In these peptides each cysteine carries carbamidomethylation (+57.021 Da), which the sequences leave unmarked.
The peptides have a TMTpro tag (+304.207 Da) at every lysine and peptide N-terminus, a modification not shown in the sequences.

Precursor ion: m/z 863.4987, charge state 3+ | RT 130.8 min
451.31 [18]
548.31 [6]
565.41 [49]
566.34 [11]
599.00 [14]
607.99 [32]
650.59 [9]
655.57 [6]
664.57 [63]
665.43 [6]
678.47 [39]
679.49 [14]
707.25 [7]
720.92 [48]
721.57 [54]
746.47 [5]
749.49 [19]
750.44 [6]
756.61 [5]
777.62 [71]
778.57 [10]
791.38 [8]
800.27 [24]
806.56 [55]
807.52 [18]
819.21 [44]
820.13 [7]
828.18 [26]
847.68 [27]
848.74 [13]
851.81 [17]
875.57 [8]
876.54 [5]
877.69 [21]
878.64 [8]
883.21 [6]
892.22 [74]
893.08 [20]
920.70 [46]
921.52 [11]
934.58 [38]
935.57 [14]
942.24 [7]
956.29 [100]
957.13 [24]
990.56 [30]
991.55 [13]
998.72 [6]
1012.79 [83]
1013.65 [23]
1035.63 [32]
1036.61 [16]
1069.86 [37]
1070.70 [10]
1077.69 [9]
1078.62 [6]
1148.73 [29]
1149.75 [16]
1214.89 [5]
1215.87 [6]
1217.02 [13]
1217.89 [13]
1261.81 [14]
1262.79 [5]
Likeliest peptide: TIQVEN(+0.98)SHLILTGAGALNK
ID confidence: 75%
Alternative assignments: TIQ(+0.98)VENSHLILTGAGALNK, probability 15%
The site of the modification is ambiguous.
Protein: Acetyl-CoA carboxylase 1 (ACACA, Q13085)
Residues: 1838-1856
Observed mass: 2587.474 Da
Peak identities (first sequence): {"451.31": "y1", "548.31": "y2-NH3", "565.41": "y2", "566.34": "y2 13C", "607.99": "b8(2+)", "655.57": "b9-H2O(2+)", "664.57": "b9(2+)", "678.47": "y3", "679.49": "y3 13C", "720.92": "b10(2+)", "746.47": "b4", "749.49": "y4", "750.44": "y4 13C", "756.61": "y12(2+)", "777.62": "b11(2+)", "800.27": "y13(2+)", "806.56": "y5", "807.52": "y5 13C", "819.21": "b12-H2O(2+)", "828.18": "b12(2+)", "847.68": "b13-H2O(2+)", "875.57": "b5", "876.54": "b5 13C", "877.69": "y6", "878.64": "y6 13C", "883.21": "b14-H2O(2+)", "892.22": "b14(2+)", "920.70": "b15(2+)", "934.58": "y7", "935.57": "y7 13C", "956.29": "b16(2+)", "990.56": "b6", "991.55": "b6 13C", "1012.79": "b17(2+)", "1035.63": "y8", "1036.61": "y8 13C", "1069.86": "b18(2+)", "1077.69": "b7", "1078.62": "b7 13C", "1148.73": "y9", "1149.75": "y9 13C", "1261.81": "y10", "1262.79": "y10 13C"}

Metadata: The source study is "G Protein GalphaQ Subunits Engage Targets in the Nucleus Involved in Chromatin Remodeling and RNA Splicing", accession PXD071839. Source species: Homo sapiens. Proximity labeling screen to identify signaling partners of the G protein alpha subunit Galphaq in HEK293A cells using TurboID fused to wild-type or constitutively active (Q209L) Galphaq, with a plasma membrane-targeted TurboID-CaaX as a non-specific control, each in triplicate. Biotinylated proteins were captured by streptavidin and quantified by TMT10plex multiplexed LC-MS/MS. Conditions of this sample: strain: HEK293A; material: cells; extract: streptavidin pulldown of biotinylated proteins; multiplexed conditions: Galphaq(Q209L)-TurboID, Galphaq(wild type)-TurboID, TurboID-CaaX control. Digest: trypsin. Instrument and fragmentation method: Orbitrap Fusion, CID. Fragment m/z values are accurate only to about 0.5.